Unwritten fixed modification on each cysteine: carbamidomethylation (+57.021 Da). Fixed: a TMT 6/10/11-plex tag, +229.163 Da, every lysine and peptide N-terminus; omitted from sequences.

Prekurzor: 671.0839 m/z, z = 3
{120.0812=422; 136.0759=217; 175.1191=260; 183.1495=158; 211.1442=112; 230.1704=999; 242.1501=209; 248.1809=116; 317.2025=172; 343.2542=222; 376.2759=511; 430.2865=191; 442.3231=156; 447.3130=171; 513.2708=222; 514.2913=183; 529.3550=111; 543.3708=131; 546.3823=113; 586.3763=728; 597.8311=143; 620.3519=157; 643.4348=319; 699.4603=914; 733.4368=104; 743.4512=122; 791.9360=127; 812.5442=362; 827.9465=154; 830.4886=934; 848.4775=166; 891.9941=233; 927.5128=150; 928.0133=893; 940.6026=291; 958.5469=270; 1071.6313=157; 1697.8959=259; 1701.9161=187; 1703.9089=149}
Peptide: LVSGILQIQPLFNIAR - 99%
Mods: only the fixed ones | Theoretical neutral mass: 2010.2193 Da | Precursor error: +5.3 ppm | Bonds covered: 12 of 15 | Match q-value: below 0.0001 | Precursor neutral mass: 2010.230 Da | Residues whose order the peaks leave open: F12-A15
Matched peaks:
120.0812 imm F
175.1191 y1+
183.1495 int(PL-CO)
211.1442 int(PL)
230.1704 tag ion
242.1501 int(LQ)
343.2542 b1+
442.3231 b2+
529.3550 b3+
586.3763 b4+
620.3519 y5+
699.4603 b5+
733.4368 y6+
812.5442 b6+
830.4886 y7+
940.6026 b7+
958.5469 y8+
1071.6313 y9+

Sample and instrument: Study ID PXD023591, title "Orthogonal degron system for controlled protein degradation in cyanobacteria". The specimen is from Synechococcus elongatus PCC 7942 = FACHB-805. Protease for the digest: trypsin.